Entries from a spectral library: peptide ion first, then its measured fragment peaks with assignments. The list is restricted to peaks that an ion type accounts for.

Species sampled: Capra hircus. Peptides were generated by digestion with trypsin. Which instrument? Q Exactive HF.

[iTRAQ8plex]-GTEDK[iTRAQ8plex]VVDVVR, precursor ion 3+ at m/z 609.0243
<pre>
102.056 | 737 Imm-E;
112.087 | 741 Imm-R-NH3;
158.092 | 1135 y1-NH3;
175.119 | 9445 y1;
257.161 | 1350 y2-NH3;
274.188 | 838 y2;
305.209 | 1693 cleaved tag;
314.172 | 1064 int(VVD);
356.228 | 364 y3-NH3;
362.229 | 2339 b1;
373.256 | 10000 y3;
445.265 | 981 b2-H2O;
463.276 | 1139 b2;
471.254 | 542 y4-NH3;
488.283 | 2141 y4;
559.861 | 2055 y7++;
570.326 | 2478 b5++;
587.353 | 3030 y5;
592.322 | 1212 b3;
617.377 | 405 y8++;
619.856 | 1463 b6++;
669.397 | 712 b7++;
686.423 | 2200 y6;
689.334 | 508 b4-H2O;
707.348 | 3691 b4;
726.907 | 3507 b8++;
746.470 | 614 int(DK[iTRAQ8plex]VV);
1118.715 | 408 y7;
1362.766 | 522 y9
</pre>
Confidence: 99%

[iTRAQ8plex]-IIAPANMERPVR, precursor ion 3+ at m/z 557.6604
<pre>
102.055 | 533 Imm-E;
104.053 | 1350 Imm-M;
112.087 | 1583 Imm-R-NH3;
158.093 | 913 y1-NH3;
169.097 | 3387 int(AP);
169.134 | 846 int(PV-CO);
175.119 | 8380 y1;
197.128 | 772 int(PV);
264.173 | 1496 y4++;
283.140 | 2586 int(PAN);
354.218 | 1345 y3-NH3;
371.241 | 4137 y3;
390.299 | 1967 a1;
418.293 | 10000 b1;
486.758 | 1212 y8++;
503.383 | 532 a2;
510.316 | 1697 y4-NH3;
526.770 | 2033 y9-NH3++;
527.344 | 810 y4;
531.377 | 3493 b2;
535.282 | 6891 y9++;
543.225 | 598 int(PANME);
562.291 | 846 y10-NH3++;
570.800 | 4887 y10++;
602.415 | 2329 b3;
627.341 | 2007 y11++;
627.844 | 2704 y11++ isotope;
639.359 | 1773 y5-NH3;
699.324 | 1005 int(PANMER);
770.386 | 1664 y6-NH3;
884.438 | 2371 y7-NH3;
955.480 | 2952 y8-NH3;
1052.530 | 3516 y9-NH3;
1069.555 | 2109 y9;
1123.563 | 1513 y10-NH3;
1140.595 | 920 y10;
1236.654 | 848 y11-NH3;
1253.681 | 543 y11
</pre>
Confidence: 99%